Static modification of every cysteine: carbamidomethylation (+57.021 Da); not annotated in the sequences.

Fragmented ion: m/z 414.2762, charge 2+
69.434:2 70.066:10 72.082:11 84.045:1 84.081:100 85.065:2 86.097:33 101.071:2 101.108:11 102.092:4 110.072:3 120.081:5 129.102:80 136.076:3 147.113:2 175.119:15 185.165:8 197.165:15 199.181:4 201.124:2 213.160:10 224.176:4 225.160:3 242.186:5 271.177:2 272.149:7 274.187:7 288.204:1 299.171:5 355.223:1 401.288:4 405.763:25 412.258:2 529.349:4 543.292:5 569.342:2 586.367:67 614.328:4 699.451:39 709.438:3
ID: KIGQIIR
Estimated confidence: 0.75
Lower-ranked matches: KLGQLIR [0.20]
Annotated peaks for the leading candidate:
69.434 2 none
70.066 10 none
72.082 11 none
84.045 1 imm(Q-NH3)
84.081 100 imm(K-NH3)
85.065 2 none
86.097 33 imm(L/I)
101.071 2 imm(Q)
101.108 11 a1
102.092 4 none
110.072 3 none
120.081 5 none
129.102 80 none
136.076 3 none
147.113 2 none
175.119 15 y1
185.165 8 none
197.165 15 none
199.181 4 none
201.124 2 none
213.160 10 none
224.176 4 b2-H2O
225.160 3 b2-NH3
242.186 5 b2
271.177 2 y2-NH3
272.149 7 none
274.187 7 none
288.204 1 y2
299.171 5 internal-IGQ
355.223 1 none
401.288 4 y3
405.763 25 prec-NH3++
412.258 2 internal-IGQI
529.349 4 y4
543.292 5 none
569.342 2 y5-NH3
586.367 67 y5
614.328 4 none
699.451 39 y6
709.438 3 none

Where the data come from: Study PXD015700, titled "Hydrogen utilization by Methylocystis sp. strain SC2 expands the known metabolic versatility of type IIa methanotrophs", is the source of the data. The specimen is from Methylocystis hydrogenophila. The study tests whether the type IIa methanotroph Methylocystis sp. strain SC2 can use hydrogen together with methane to raise biomass and protein yield. Cultures were grown at different CH4/O2 ratios with or without added H2, and their proteomes were compared by label-free proteomics. Conditions of this sample: strain: SC2; material: cells. Proteins were digested with trypsin. MS used: Q Exactive.